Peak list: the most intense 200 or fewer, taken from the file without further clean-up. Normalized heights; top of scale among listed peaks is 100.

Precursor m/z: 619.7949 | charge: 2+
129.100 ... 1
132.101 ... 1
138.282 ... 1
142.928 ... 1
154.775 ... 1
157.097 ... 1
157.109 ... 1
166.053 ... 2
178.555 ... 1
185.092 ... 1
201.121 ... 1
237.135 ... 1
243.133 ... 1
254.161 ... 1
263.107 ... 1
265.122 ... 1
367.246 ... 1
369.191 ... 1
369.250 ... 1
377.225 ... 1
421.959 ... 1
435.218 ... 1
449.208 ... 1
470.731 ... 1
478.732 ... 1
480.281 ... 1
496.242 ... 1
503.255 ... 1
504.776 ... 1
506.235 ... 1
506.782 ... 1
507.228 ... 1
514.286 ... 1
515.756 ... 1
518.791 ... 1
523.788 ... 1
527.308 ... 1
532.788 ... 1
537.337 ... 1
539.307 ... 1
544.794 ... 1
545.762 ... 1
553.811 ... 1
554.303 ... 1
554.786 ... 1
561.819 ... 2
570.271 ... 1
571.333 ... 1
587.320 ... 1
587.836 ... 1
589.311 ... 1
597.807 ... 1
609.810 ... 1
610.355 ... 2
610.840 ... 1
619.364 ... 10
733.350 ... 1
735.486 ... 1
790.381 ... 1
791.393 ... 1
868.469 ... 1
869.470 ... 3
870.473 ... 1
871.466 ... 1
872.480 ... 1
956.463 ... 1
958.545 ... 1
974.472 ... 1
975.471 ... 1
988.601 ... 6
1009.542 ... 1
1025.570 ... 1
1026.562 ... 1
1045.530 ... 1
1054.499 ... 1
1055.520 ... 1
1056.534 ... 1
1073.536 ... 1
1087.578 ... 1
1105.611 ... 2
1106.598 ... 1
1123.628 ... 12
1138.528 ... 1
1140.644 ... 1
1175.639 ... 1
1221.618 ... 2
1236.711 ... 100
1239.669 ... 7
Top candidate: SPSPVHGAGPSVM[Oxidation], 0.60
Precursor neutral mass: 1237.575 Da
What each peak is:
y1 +M[Oxidation]	166.053
y2 +V	265.122
y4 +PS	449.208
y5 +G	506.235
y11	1054.499
b2 +SP	185.092
b8	733.350
b9 +G	790.381
b11 +PS	974.472
b12 +V	1073.536
y2-CH4SO	201.121
b10-H2O²⁺	435.218
b11-H2O	956.463
b11-H2O²⁺	478.732
b12-H2O	1055.520
a2	157.097
b11+i	975.471

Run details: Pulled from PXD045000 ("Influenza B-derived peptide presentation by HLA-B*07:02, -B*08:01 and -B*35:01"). This sample is of Homo sapiens origin. Conditions of this sample: strain: C1R.B*07:02; material: B-lymphoblastoid cells; genotype: transfected with HLA-B*07:02; treatment: uninfected; extract: HLA class I peptides immunopurified with W6/32 antibody; fraction: pool 1. Protease: none. The instrument used was Q Exactive.